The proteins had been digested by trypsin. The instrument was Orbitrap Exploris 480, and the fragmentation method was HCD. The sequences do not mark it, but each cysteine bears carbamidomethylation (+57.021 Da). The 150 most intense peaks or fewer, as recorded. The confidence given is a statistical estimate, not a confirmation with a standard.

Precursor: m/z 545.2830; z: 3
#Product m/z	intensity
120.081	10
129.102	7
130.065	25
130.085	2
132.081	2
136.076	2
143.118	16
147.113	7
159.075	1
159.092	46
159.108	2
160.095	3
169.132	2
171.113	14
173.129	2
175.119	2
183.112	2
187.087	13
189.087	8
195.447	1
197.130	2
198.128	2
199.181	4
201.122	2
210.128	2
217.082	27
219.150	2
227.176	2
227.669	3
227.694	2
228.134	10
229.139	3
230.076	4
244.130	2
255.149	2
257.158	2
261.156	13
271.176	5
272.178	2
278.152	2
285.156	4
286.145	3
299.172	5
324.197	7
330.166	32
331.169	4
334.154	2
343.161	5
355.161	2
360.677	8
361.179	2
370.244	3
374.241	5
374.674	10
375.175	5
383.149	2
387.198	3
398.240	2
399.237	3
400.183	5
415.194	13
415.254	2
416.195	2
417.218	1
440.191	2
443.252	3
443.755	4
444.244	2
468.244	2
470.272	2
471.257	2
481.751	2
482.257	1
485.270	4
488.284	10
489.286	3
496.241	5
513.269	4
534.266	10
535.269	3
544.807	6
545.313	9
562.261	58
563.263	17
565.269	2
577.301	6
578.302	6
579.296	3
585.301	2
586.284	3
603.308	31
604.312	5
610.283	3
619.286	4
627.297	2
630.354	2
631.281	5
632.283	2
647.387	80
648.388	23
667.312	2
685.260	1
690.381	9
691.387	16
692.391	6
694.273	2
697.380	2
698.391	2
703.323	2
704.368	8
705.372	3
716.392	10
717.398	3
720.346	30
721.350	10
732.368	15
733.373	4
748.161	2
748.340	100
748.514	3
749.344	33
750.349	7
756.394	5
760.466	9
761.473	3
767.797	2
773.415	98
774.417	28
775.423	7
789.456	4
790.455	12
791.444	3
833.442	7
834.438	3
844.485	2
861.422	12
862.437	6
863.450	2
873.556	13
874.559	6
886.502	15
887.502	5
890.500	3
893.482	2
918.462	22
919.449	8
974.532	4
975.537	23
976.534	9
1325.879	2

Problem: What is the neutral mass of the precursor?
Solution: The neutral mass is 1632.827 Da, from (m/z − 1.00728) × 3.

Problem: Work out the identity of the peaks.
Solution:
147.113,y1 +K
261.156,y2 +N
374.241,y3 +L
488.284,y4 +N
603.308,y5 +D
716.392,y6 +L
773.415,y7 +G
886.502,y8 +L
443.755,y8^2
415.194,b3 +REE
562.261,b4 +F
748.340,b5 +W
374.674,b5^2
861.422,b6 +L
918.462,b7 +G
129.102,y1-H2O
130.085,y1-NH3
244.130,y2-NH3
470.272,y4-H2O
471.257,y4-NH3
585.301,y5-H2O
586.284,y5-NH3
756.394,y7-NH3
565.269,b9-NH3^2
387.198,a3
534.266,a4
720.346,a5
143.118,int LG-CO
171.113,int LG
228.134,int NL
230.076,int DN
334.154,int FW
343.161,int LDN
400.183,int GLDN
120.081,F immonium
159.092,W immonium
160.095,W immonium M+1
229.139,int NL M+1
375.175,b5^2 M+1
416.195,b3 M+1
489.286,y4 M+1
535.269,a4 M+1
563.263,b4 M+1
604.312,y5 M+1
717.398,y6 M+1
721.350,a5 M+1
749.344,b5 M+1
750.349,b5 M+2
774.417,y7 M+1
775.423,y7 M+2
887.502,y8 M+1

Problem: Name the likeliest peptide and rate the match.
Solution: REEFWLGLDNLNK, very strong

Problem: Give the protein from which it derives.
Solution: Tenascin (TNC, P24821), residues 2051 to 2063.

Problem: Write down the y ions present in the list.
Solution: y1, y2, y3, y4, y5, y6, y7 and y8.

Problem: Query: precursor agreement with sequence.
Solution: The deviation from the calculated m/z of 545.2826 is +0.7 ppm.

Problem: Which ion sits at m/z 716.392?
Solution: The peak at m/z 716.392 comes from y6, that is, the last 6 residues (LDNLNK), charge 1+.